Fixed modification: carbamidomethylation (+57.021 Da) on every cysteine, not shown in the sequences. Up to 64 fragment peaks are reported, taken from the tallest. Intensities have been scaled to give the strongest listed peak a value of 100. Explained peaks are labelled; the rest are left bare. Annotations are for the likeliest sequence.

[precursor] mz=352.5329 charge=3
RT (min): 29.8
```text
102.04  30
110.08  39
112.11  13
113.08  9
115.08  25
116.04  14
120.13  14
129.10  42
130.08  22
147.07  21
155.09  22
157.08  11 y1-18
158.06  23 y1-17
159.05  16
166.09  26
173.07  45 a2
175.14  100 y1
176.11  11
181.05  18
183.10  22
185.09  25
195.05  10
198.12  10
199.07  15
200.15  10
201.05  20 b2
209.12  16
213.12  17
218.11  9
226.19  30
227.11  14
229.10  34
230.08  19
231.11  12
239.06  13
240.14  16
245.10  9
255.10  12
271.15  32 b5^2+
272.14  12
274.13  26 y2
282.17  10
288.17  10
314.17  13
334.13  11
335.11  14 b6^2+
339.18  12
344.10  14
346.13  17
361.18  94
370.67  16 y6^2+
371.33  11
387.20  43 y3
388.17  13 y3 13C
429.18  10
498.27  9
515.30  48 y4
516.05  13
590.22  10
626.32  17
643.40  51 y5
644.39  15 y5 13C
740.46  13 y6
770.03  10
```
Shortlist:
1) AEDPQKLVR (very high, 99%)
PTMs: none | Matched intensity: 35% | Cleavages seen: 7 of 8 | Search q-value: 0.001 | Source protein: Phage shock protein A (pspA, P0AFM7) | Order not shown by the fragments: A1-E2

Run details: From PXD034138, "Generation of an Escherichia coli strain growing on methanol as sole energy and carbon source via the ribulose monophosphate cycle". The sample was prepared from Escherichia coli. The sample: material: cells. Digestion protease: trypsin. The peptides were measured on Orbitrap Fusion Lumos. Fragment tolerance: 0.5 m/z.